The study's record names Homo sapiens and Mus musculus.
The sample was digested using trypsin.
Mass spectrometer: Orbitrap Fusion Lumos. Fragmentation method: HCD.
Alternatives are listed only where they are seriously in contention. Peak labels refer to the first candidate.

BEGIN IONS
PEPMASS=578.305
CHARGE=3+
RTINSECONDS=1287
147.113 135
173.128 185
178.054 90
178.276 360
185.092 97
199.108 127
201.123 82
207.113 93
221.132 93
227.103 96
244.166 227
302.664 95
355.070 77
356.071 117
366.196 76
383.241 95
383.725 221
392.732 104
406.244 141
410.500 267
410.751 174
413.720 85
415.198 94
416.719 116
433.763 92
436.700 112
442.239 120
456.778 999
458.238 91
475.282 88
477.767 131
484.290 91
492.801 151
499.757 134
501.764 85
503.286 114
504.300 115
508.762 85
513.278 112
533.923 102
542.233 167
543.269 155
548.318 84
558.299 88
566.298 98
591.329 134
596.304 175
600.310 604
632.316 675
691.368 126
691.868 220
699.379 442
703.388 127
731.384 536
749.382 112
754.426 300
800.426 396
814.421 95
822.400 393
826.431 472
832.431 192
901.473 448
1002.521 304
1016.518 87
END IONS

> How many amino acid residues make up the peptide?
Its length is 16 residues.

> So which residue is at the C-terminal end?
K (lysine).

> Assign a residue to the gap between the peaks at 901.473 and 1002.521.
The residue matching the gap of 101.048 is threonine (T), residue mass 101.048.

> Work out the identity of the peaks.
y1+ 147.113, y4+ 442.239, y5+ 513.278, y6+ 600.310, y7+ 699.379, y8+ 800.426, y9+ 901.473, y10+ 1002.521, y10++ 501.764, b5+ 632.316, b6+ 731.384, b6++ 366.196, b7+ 832.431, b7++ 416.719, y2-NH3+ 201.123, b7-H2O+ 814.421, b8-H2O++ 458.238, b9-H2O+ 1016.518, b9-H2O++ 508.762, b10-H2O++ 558.299, b14-H2O++ 749.382, a6+ 703.388

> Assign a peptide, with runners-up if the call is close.
NRTPYVTTTVSAHSAK [99%]